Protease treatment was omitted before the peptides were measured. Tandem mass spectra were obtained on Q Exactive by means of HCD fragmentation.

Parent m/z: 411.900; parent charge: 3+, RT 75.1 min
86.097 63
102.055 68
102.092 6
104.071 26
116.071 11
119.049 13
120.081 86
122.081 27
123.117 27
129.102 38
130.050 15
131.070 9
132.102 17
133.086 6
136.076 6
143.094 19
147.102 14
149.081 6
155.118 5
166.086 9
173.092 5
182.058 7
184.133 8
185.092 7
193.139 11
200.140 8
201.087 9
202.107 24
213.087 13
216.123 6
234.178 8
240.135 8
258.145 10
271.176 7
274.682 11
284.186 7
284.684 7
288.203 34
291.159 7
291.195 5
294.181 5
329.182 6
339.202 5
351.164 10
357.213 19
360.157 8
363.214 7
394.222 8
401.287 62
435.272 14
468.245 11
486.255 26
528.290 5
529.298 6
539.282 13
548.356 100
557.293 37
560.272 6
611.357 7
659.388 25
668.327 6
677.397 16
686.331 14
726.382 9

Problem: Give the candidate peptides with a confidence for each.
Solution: KEVEAEFLRL (prob. 0.99)

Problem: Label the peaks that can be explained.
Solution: imm(L/I) (86.10), imm(E) (102.06), imm(F) (120.08), y1 (132.10), int. EA-CO (173.09), int. EA (201.09), b2-H2O (240.14), b2 (258.15), y2-NH3 (271.18), y4(2+) (274.68), y2 (288.20), y5(2+) (339.20), b3 (357.21), y3 (401.29), b4-H2O (468.25), b4 (486.26), a5 (529.30), b5-H2O (539.28), y4 (548.36), b5 (557.29), y5-H2O (659.39), b6-H2O (668.33), y5 (677.40), b6 (686.33)

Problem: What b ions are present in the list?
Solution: b2, b3, b4, b5 and b6.

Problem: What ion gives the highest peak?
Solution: m/z: 548.356 | Ion: y4 | Description: the last 4 residues (FLRL), charge 1+

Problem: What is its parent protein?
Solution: Inositol 1,4,5-triphosphate receptor associated 2 (IRAG2, Q12912), residues 208 to 217.